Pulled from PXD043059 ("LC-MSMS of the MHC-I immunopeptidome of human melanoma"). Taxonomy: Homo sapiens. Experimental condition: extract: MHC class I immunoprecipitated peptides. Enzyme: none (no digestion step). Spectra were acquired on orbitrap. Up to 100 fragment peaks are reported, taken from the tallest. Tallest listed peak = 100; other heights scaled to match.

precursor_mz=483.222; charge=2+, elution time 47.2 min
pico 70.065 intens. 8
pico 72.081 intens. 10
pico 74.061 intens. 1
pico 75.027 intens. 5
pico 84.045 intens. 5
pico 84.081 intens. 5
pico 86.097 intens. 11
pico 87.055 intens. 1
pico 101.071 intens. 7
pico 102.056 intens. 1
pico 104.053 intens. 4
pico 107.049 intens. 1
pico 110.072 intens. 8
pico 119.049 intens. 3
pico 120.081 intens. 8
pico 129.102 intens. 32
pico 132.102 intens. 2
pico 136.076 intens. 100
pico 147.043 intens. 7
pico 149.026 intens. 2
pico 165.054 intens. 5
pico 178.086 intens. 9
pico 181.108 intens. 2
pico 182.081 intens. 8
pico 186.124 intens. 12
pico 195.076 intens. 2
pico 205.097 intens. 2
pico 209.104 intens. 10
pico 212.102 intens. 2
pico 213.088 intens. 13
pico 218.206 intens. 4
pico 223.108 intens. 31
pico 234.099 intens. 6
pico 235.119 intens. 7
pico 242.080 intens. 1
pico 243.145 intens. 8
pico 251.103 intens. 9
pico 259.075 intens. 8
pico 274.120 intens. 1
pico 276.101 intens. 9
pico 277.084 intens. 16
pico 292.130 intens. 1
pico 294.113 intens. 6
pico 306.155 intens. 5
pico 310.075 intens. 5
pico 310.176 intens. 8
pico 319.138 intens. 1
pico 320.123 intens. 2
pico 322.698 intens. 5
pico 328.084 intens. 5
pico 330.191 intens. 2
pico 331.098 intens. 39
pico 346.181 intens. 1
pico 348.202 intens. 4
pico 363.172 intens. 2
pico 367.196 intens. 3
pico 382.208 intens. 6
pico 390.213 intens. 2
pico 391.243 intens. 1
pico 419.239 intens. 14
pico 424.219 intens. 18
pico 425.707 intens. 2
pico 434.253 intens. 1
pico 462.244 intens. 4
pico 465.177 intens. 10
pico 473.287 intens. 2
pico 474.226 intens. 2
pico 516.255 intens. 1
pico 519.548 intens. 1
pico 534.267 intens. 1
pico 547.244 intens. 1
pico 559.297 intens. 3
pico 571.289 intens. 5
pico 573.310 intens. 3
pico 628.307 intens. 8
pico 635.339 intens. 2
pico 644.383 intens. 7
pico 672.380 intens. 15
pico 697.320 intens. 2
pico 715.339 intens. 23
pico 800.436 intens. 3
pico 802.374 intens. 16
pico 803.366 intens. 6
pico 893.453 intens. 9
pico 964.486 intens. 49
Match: YSSGFGGKY [99%]
Modified residues: none; Chemical formula: C45H60N10O14; Calculated monoisotopic mass: 964.4290 Da; From protein: Src substrate cortactin (CTTN, Q14247); Protein positions: 154-162; Measured neutral mass: 964.429 Da; Order not shown by the fragments: none
Labelled peaks:
- y1, 182.08
- y2, 310.18
- y3, 367.20
- y4, 424.22
- y5, 571.29
- y6, 628.31
- y7, 715.34
- y8, 802.37
- b2, 251.10
- b3-H2O, 320.12
- a2, 223.11
- internal GGK, 243.15
- internal SGF-H2O, 274.12
- internal SGF, 292.13
- internal GFGG, 319.14
- internal FGGK, 390.21
- imm. K-NH3, 84.08
- imm. F, 120.08
- imm. Y, 136.08